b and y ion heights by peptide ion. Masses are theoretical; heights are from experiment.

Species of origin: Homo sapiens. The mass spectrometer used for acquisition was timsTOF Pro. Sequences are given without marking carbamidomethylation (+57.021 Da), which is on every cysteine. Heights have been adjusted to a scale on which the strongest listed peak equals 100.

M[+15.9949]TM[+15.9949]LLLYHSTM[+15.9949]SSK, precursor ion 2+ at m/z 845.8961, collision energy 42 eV
1457.647;24 [b12] 1442.702;22 [y12]
1295.666;52 [y11] 1182.582;30 [y10]
1069.498;64 [y9] 1035.500;39 [b8]
956.414;58 [y8] 898.441;17 [b7]
793.351;64 [y7] 735.378;23 [b6]
656.292;63 [y6] 622.294;54 [b5]
569.260;57 [y5] 509.210;79 [b4]
468.212;33 [y4] 396.126;100 [b3]
321.177;8 [y3] 249.090;8 [b2]
234.145;50 [y2]

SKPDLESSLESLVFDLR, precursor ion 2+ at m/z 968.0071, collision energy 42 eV
1394.716;34 [y12] 1265.674;45 [y11]
1178.642;26 [y10] 1091.609;45 [y9]
1086.531;47 [b10] 978.525;26 [y8]
957.489;54 [b9] 849.483;48 [y7]
844.405;77 [b8] 762.451;51 [y6]
757.373;37 [b7] 670.341;74 [b6]
649.367;25 [y5] 550.298;60 [y4]
541.298;62 [b5] 428.214;82 [b4]
403.230;70 [y3] 313.187;100 [b3]
288.203;94 [y2] 216.134;77 [b2]

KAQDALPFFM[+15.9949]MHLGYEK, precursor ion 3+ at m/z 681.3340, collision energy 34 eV
1415.649;6 [y11] 1296.612;25 [b11]
1171.527;5 [y9] 1165.571;20 [b10]
1024.459;29 [y8] 957.450;32 [y16 2+]
948.445;34 [b16 2+] 877.424;12 [y7]
871.467;13 [b8] 857.902;27 [y14 2+]
802.392;21 [b14 2+] 773.881;57 [b13 2+]
764.870;32 [y12 2+] 746.383;35 [y6]
724.399;10 [b7] 717.339;25 [b12 2+]
708.328;52 [y11 2+] 627.346;100 [b6]
609.324;45 [y5] 586.267;19 [y9 2+]
583.289;27 [b10 2+] 514.262;39 [b5]
512.733;36 [y8 2+] 496.240;26 [y4]
443.225;35 [b4] 439.219;49 [y3]
439.215;39 [y7 2+] 436.237;5 [b8 2+]
373.695;45 [y6 2+] 362.703;42 [b7 2+]
328.198;12 [b3] 276.155;39 [y2]

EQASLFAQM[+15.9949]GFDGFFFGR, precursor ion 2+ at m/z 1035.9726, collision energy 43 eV
1324.578;31 [y11] 1226.551;65 [b11]
1079.483;94 [b10] 1049.484;14 [y9]
992.462;15 [y8] 845.394;41 [y7]
747.367;59 [b7] 730.367;34 [y6]
676.330;66 [b6] 529.262;100 [b5]
526.277;87 [y4] 379.209;68 [y3]
258.108;51 [b2]

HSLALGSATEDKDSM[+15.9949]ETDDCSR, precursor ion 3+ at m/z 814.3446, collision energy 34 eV
1231.420;77 [y10] 1152.484;76 [y21 2+]
1116.393;53 [y9] 1108.968;53 [y20 2+]
1082.511;15 [b11] 1052.426;36 [y19 2+]
1029.361;39 [y8] 1016.907;29 [y18 2+]
967.484;11 [b10] 960.365;71 [y17 2+]
888.338;36 [y15 2+] 882.326;43 [y7]
780.354;74 [b15 2+] 753.283;32 [y6]
737.394;31 [b8] 706.836;70 [b14 2+]
680.261;75 [y11 2+] 666.357;57 [b7]
663.320;92 [b13 2+] 652.236;49 [y5]
616.214;76 [y10 2+] 605.807;71 [b12 2+]
579.325;83 [b6] 537.209;51 [y4]
522.303;100 [b5] 422.182;11 [y3]
409.219;78 [b4] 338.182;40 [b3]
290.166;93 [b6 2+] 225.098;87 [b2]

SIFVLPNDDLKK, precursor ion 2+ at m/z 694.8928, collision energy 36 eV
1188.662;7 [y10] 1041.594;20 [y9]
942.525;35 [y8] 829.441;100 [y7]
732.389;17 [y6] 618.346;10 [y5]
560.344;13 [b5] 503.319;17 [y4]
447.260;16 [b4] 388.292;14 [y3]
348.192;47 [b3] 275.208;11 [y2]
201.123;9 [b2]

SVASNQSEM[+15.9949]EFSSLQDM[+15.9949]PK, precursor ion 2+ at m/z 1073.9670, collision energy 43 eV
1688.714;47 [y14] 1560.656;76 [y13]
1473.624;29 [y12] 1226.499;62 [b11]
1079.431;31 [b10] 1068.503;50 [y9]
950.388;29 [b9] 921.435;72 [y8]
834.403;15 [y7] 803.353;80 [b8]
747.371;24 [y6] 674.310;27 [b7]
634.286;62 [y5] 587.278;56 [b6]
506.228;62 [y4] 459.220;97 [b5]
391.201;100 [y3] 345.177;65 [b4]
258.145;71 [b3] 244.166;49 [y2]

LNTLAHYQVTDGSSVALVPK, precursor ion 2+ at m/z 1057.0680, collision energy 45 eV
1463.774;29 [y14] 1313.648;48 [b12]
1300.711;25 [y13] 1256.627;14 [b11]
1073.584;11 [y11] 1040.552;100 [b9]
941.484;26 [b8] 857.509;67 [y9]
813.425;56 [b7] 800.488;46 [y8]
713.456;26 [y7] 650.362;65 [b6]
626.424;75 [y6] 513.303;59 [b5]
456.318;12 [y4] 343.234;93 [y3]
329.182;51 [b3] 244.166;78 [y2]

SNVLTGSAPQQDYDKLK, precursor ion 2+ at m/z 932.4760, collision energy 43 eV
1450.717;41 [y13] 1349.670;74 [y12]
1205.616;96 [y10] 1134.579;51 [y9]
955.484;61 [b10] 909.468;85 [y7]
666.382;65 [y5] 659.336;48 [b7]
572.304;79 [b6] 515.282;48 [b5]
503.319;65 [y4] 414.235;82 [b4]
388.292;63 [y3] 301.151;100 [b3]
202.082;90 [b2]

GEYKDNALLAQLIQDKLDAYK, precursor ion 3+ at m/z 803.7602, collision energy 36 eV
1334.731;8 [y11] 1316.684;35 [b12]
1206.673;22 [y10] 1203.600;37 [b11]
1132.084;52 [b20 2+] 1112.105;66 [y19 2+]
1093.589;9 [y9] 1075.542;34 [b10]
1050.552;49 [b19 2+] 1030.573;44 [y18 2+]
1015.034;79 [b18 2+] 1004.505;42 [b9]
980.505;39 [y8] 966.525;100 [y17 2+]
957.520;44 [b17 2+] 891.421;26 [b8]
852.446;21 [y7] 778.337;42 [b7]
759.930;41 [y13 2+] 737.419;34 [y6]
715.388;71 [b13 2+] 707.299;35 [b6]
703.388;56 [y12 2+] 667.869;47 [y11 2+]
658.846;68 [b12 2+] 609.324;48 [y5]
603.840;67 [y10 2+] 602.304;61 [b11 2+]
593.257;39 [b5] 547.298;76 [y9 2+]
538.275;62 [b10 2+] 502.756;50 [b9 2+]
496.240;42 [y4] 490.756;51 [y8 2+]
381.213;29 [y3] 369.213;74 [y6 2+]
310.176;39 [y2]